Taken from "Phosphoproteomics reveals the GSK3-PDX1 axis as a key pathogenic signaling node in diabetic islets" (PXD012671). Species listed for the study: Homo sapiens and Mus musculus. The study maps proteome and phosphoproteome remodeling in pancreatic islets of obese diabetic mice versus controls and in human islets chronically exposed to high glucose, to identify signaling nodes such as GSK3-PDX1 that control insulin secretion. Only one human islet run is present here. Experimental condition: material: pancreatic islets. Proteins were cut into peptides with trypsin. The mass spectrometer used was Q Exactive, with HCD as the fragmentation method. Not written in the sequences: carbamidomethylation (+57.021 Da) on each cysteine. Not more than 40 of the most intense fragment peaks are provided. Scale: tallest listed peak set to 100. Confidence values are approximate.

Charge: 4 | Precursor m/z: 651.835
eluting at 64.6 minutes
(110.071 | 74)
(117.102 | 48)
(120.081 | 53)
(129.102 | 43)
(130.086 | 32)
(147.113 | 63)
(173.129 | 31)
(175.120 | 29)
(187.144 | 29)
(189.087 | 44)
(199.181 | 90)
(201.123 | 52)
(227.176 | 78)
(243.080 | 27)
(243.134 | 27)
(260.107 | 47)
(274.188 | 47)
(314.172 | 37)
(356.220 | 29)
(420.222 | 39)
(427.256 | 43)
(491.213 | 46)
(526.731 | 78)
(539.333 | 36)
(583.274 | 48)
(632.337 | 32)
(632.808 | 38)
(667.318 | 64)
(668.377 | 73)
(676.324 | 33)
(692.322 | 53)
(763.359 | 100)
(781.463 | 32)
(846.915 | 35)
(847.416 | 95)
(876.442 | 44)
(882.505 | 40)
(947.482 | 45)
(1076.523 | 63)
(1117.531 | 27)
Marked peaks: 147.113 -> y1 | 173.129 -> y3²⁺ | 539.333 -> y5 | 668.377 -> y6 | 781.463 -> y7 | 882.505 -> y8 | 491.213 -> b9²⁺ | 526.731 -> b10²⁺ | 583.274 -> b11²⁺ | 632.808 -> b12²⁺ | 676.324 -> b13²⁺ | 129.102 -> y1-H2O | 130.086 -> y1-NH3 | 667.318 -> b13-H2O²⁺ | 110.071 -> H immonium | 120.081 -> F immonium
Candidates: {"FNSHESAAHAIVSVNGTTIEGHVVK": "probable"}
PTMs: none; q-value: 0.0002; Organism: Homo sapiens; Neutral mass: 2603.311 Da; Stretches of unproven order: F1-H9, V14-T17, G21-H22